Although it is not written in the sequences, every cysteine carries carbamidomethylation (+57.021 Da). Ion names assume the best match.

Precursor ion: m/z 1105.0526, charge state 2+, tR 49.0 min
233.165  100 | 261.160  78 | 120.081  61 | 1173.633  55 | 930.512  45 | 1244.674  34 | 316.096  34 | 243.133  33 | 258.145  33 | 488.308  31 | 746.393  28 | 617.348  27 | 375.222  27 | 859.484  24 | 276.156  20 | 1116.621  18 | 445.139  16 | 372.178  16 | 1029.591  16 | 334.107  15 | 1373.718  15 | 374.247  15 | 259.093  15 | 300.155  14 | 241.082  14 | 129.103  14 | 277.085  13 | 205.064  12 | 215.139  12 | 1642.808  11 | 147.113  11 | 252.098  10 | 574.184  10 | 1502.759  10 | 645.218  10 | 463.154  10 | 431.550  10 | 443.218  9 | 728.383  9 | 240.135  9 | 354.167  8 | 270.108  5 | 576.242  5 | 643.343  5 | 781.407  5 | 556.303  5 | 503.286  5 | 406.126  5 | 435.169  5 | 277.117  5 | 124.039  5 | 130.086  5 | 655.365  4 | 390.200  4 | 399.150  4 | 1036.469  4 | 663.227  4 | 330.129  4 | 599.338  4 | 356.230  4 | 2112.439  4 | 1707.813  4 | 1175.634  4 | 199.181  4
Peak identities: 147.113 = y1 +K | 276.156 = y2 +E | 375.222 = y3 +V | 488.308 = y4 +L | 617.348 = y5 +E | 746.393 = y6 +E | 859.484 = y7 +L | 930.512 = y8 +A | 1029.591 = y9 +V | 1116.621 = y10 +S | 1173.633 = y11 +G | 1244.674 = y12 +A | 1373.718 = y13 +E | 1502.759 = y14 +E | 261.160 = b2 +FI | 374.247 = b3 +I | 503.286 = b4 +E | 1036.469 = b9 | 129.103 = y1-H2O | 130.086 = y1-NH3 | 258.145 = y2-H2O | 599.338 = y5-H2O | 728.383 = y6-H2O | 1642.808 = y16-CH4SO | 356.230 = b3-H2O | 643.343 = b6-CH4SO | 233.165 = a2 | 205.064 = GM[Oxidation] internal | 215.139 = IE-CO internal | 241.082 = EE-H2O internal | 243.133 = IE internal | 259.093 = EE internal | 277.085 = M[Oxidation]E internal | 300.155 = IEG internal | 316.096 = EGM[Oxidation]-H2O internal | 330.129 = EEA internal | 334.107 = EGM[Oxidation] internal | 354.167 = LEE-H2O internal | 372.178 = LEE internal | 406.126 = M[Oxidation]EE internal | 120.081 = immonium F
Matches:
  FIIEGM[Oxidation]EEAGSVALEELVEK, 99%
PTMs: oxidation on M6; Formula: C97H157N21O35S; Calculated mass: 2208.0872 Da; Error: +1.6 ppm; Bond coverage: 17 of 19; Species: Homo sapiens; Residues the ladder does not order: F1-I2, G5-M6

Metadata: Taxonomy: Homo sapiens. Peptides were produced with trypsin as the protease. Dissociation method: HCD.